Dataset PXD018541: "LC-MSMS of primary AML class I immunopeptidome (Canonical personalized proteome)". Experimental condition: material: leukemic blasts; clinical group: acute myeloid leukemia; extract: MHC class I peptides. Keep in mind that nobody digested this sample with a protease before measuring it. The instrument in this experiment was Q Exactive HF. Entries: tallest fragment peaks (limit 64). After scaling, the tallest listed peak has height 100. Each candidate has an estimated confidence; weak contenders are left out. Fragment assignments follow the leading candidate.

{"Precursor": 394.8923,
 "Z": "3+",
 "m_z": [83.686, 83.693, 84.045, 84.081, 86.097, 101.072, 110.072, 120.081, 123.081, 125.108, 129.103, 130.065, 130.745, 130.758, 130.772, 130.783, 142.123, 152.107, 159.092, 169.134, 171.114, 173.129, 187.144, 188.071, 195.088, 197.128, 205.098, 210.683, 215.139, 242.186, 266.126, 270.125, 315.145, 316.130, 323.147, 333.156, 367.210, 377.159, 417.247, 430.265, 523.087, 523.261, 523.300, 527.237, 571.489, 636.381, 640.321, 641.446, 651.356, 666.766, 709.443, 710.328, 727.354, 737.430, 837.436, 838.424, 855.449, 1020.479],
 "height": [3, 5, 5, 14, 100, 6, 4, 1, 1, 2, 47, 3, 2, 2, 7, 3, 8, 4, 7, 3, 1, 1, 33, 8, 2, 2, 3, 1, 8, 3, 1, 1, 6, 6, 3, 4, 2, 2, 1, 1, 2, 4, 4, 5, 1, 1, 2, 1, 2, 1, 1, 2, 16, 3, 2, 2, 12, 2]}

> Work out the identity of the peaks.
205.10: y1, 333.16: y2, 527.24: y4, 640.32: y5, 727.35: y6, 855.45: y7, 215.14: b2, 315.15: y2-H2O, 316.13: y2-NH3, 710.33: y6-NH3, 837.44: y7-H2O, 838.42: y7-NH3, 197.13: b2-H2O, 417.25: b8-NH3²⁺, 187.14: a2, 171.11: internal IG, 195.09: internal GH, 242.19: internal IK, 266.13: internal HQ, 323.15: internal GHQ, 430.27: internal TIKS, 84.05: immonium Q-NH3, 84.08: immonium K-NH3, 86.10: immonium L/I, 101.07: immonium Q, 110.07: immonium H, 159.09: immonium W

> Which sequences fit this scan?
LTIKSIGHQW
Posterior probability: 0.99

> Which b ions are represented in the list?
b2.

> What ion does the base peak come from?
For m/z 86.097, the assignment is immonium L/I: the immonium ion of leucine or isoleucine.

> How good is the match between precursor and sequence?
Expected m/z 394.8925; deviation -0.5 ppm.

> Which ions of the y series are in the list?
y1, y2, y4, y5, y6 and y7.